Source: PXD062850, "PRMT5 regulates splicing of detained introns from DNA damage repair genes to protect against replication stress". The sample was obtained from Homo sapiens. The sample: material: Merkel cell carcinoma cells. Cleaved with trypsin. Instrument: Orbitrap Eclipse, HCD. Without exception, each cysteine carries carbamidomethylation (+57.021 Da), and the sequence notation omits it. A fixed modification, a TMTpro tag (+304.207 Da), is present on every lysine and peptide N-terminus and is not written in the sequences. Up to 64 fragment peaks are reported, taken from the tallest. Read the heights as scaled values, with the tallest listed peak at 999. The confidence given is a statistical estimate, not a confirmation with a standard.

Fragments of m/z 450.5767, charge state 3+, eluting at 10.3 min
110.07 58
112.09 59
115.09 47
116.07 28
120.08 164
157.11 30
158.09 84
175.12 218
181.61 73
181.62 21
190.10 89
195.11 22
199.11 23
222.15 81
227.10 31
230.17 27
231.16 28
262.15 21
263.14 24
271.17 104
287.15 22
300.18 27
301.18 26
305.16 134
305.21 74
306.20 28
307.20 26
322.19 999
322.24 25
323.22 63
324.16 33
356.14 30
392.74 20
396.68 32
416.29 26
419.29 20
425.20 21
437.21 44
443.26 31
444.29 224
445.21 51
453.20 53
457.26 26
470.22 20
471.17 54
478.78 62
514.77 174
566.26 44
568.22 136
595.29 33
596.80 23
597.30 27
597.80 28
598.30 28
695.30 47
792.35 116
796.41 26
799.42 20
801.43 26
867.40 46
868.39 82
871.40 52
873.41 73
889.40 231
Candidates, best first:
1. RPPEEDFR | 99%
Modified residues: only the fixed ones; Chemical formula: C53[13C]7H93N15[15N]2O18; Precursor error: +1.7 ppm; Share of listed intensity explained: 66%; Protein: RNA-binding protein 12B (RBM12B, Q8IXT5); Taxon: Homo sapiens; Neutral mass: 1348.708 Da
Ions assigned:
y1 +R	175.12
y2 +F	322.19
y3 +D	437.21
y4 +E	566.26
y5 +E	695.30
y6 +P	792.35
y6^2+	396.68
y7 +P	889.40
y7^2+	445.21
b1^2+ +R	231.16
b4^2+ +PPE	392.74
b5^2+ +E	457.26
b6^2+ +D	514.77
y1-18	157.11
y1-17	158.09
y2-17	305.16
b2-17^2+	271.17
int. PP	195.11
int. PE-28	199.11
int. PE	227.10
int. PPE	324.16
int. PEE	356.14
int. PPEE	453.20
int. PEED	471.17
int. PPEED	568.22
immonium R-17	112.09
immonium F	120.08
tag ion	305.21